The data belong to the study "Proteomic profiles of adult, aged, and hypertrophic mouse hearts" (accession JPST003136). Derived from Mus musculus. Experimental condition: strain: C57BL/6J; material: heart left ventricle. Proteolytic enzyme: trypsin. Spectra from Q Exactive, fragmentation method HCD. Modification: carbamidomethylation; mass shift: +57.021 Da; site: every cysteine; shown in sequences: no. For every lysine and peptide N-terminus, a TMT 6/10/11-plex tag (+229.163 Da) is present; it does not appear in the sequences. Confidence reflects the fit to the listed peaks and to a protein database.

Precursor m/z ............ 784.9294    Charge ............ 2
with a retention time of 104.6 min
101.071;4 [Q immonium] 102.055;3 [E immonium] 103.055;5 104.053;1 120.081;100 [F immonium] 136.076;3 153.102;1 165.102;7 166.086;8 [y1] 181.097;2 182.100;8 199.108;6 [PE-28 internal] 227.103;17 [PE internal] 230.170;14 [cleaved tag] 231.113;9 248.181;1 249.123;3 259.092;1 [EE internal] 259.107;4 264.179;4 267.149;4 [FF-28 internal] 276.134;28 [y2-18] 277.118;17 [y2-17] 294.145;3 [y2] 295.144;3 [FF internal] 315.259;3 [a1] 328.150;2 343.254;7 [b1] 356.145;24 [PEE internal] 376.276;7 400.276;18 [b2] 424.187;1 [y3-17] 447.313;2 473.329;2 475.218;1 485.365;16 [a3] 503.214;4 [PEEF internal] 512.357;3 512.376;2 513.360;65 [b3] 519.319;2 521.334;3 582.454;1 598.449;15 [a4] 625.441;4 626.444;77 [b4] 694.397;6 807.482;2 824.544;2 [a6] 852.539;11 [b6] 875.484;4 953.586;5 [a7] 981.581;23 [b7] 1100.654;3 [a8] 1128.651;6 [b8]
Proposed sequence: LGLIPEEFFQF
Confidence in the match: very strong
PTMs: only the fixed ones
Theoretical neutral mass: 1567.8489 Da
Precursor error: -3.0 ppm
Protein: ATP synthase peripheral stalk subunit b, mitochondrial (Atp5pb, Q9CQQ7)
Residues: 56-66
Protein's organism: Mus musculus
Precursor neutral mass: 1567.844 Da
Stretches of unproven order: P5-E6